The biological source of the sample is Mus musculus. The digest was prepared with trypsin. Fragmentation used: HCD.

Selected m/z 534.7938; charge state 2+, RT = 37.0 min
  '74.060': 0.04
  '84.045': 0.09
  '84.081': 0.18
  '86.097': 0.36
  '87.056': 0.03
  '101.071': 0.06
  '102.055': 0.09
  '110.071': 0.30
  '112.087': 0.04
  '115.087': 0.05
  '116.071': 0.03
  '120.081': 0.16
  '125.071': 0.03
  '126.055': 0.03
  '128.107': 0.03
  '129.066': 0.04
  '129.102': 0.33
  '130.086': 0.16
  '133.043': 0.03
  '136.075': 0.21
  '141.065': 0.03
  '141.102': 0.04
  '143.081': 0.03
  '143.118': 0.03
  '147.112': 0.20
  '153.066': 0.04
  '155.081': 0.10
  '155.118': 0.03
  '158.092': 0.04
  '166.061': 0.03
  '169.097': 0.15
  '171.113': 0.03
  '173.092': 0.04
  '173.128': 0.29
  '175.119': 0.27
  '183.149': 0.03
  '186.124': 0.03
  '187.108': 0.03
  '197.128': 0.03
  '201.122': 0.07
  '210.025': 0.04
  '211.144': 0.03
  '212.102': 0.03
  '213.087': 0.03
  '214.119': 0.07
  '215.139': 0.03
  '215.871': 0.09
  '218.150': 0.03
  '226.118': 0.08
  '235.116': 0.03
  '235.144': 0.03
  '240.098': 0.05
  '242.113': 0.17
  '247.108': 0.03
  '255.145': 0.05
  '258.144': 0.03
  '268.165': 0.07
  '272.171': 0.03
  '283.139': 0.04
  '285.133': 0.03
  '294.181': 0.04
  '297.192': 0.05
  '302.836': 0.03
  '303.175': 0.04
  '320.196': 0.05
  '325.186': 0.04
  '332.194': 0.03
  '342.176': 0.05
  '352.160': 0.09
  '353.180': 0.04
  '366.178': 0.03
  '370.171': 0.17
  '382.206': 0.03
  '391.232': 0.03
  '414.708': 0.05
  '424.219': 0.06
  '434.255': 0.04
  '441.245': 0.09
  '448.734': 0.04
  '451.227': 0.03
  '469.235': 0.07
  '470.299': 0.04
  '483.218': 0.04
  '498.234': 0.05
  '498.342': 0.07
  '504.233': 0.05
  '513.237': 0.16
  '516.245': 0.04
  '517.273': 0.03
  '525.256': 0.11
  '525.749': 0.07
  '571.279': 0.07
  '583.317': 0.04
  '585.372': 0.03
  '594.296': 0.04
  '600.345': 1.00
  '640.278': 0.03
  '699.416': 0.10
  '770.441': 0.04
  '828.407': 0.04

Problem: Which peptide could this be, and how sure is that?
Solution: SGGPAVPTVQR (very strong, 99%)

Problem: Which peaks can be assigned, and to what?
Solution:
mz,ion
74.060,imm. T
84.045,imm. Q-NH3
101.071,imm. Q
112.087,imm. R-NH3
158.092,y1-NH3
175.119,y1
212.102,GGP internal
226.118,GPA internal
268.165,PAV internal
283.139,GGPA internal
303.175,y2
325.186,GPAV internal
342.176,a5
352.160,b5-H2O
370.171,b5
434.255,y8++
441.245,a6
451.227,b6-H2O
469.235,b6
583.317,y5-NH3
600.345,y5
699.416,y6
770.441,y7

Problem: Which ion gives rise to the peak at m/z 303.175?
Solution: m/z 303.175 is labelled y2, which refers to the last 2 residues (QR), charge 1+.

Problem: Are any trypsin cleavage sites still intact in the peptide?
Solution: Missed sites: 0.

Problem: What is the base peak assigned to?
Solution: m/z 600.345: y5, the last 5 residues (PTVQR), charge 1+.